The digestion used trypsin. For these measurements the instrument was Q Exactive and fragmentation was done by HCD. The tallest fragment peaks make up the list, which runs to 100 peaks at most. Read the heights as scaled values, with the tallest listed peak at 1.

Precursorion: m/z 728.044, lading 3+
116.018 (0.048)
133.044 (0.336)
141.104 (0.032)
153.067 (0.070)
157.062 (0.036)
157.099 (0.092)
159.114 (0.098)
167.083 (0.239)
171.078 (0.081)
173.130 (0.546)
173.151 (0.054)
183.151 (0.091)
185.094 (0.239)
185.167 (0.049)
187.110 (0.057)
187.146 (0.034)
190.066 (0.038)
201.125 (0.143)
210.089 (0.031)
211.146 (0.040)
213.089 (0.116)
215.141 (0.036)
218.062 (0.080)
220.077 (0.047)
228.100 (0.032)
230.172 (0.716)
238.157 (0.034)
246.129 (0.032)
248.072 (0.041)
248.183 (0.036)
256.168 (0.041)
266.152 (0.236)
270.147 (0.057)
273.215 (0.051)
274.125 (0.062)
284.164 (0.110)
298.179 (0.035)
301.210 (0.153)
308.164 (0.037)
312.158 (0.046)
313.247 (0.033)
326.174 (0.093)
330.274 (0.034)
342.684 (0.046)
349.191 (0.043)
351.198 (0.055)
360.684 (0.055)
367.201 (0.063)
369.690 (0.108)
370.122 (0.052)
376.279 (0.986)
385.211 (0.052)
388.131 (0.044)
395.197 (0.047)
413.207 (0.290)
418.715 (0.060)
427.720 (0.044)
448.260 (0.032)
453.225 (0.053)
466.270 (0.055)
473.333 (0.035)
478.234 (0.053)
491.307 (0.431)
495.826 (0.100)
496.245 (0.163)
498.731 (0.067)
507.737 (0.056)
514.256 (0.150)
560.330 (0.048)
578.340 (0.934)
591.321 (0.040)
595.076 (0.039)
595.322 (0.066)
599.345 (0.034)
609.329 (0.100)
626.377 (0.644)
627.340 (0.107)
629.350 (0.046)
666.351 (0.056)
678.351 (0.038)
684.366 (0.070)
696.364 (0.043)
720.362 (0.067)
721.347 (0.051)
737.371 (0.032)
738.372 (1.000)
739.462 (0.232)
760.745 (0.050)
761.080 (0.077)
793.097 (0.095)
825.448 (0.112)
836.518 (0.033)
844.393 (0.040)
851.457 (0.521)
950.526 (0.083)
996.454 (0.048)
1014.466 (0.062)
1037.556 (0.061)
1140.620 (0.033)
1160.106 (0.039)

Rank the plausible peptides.
SLPSVETLGC[Carbamidomethyl]TSVIC[Carbamidomethyl]SDK[TMT6plex] (98%)

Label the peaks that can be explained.
y(1)+ at 376.279; y(2)+ at 491.307; y(3)+ at 578.340; y(4)+ at 738.372; y(4)++ at 369.690; y(5)+ at 851.457; y(6)+ at 950.526; y(7)+ at 1037.556; b(2)+ at 201.125; b(3)+ at 298.179; b(4)+ at 385.211; y(3)-H2O+ at 560.330; y(4)-H2O+ at 720.362; y(4)-NH3+ at 721.347; y(4)-H2O++ at 360.684; b(4)-H2O+ at 367.201; b(5)-H2O+ at 466.270; b(7)-H2O+ at 696.364; a(2)+ at 173.130; internal PS-CO at 157.099; internal SV-CO at 159.114; internal PS-H2O at 167.083; internal LP-CO at 183.151; internal PS at 185.094; internal SV at 187.110; internal TL-CO at 187.146; internal GC[Carbamidomethyl]-CO at 190.066; internal LP at 211.146; internal TL at 215.141; internal GC[Carbamidomethyl] at 218.062; internal C[Carbamidomethyl]S-CO at 220.077; internal IC[Carbamidomethyl]-CO at 246.129; internal C[Carbamidomethyl]S at 248.072; internal PSV-H2O at 266.152; internal IC[Carbamidomethyl] at 274.125; internal PSV at 284.164; internal PSVE at 413.207; internal PSVET at 514.256; internal PSVETL at 627.340; imm C(cam) at 133.044; cleaved tag at 230.172

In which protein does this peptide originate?
Sarcoplasmic/endoplasmic reticulum calcium ATPase 1 (Atp2a1, Q8R429, Mus musculus), residues 335 to 352; it is shared, with other genes numbering 2.

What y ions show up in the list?
y1, y2, y3, y4, y5, y6 and y7.

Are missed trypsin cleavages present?
None present.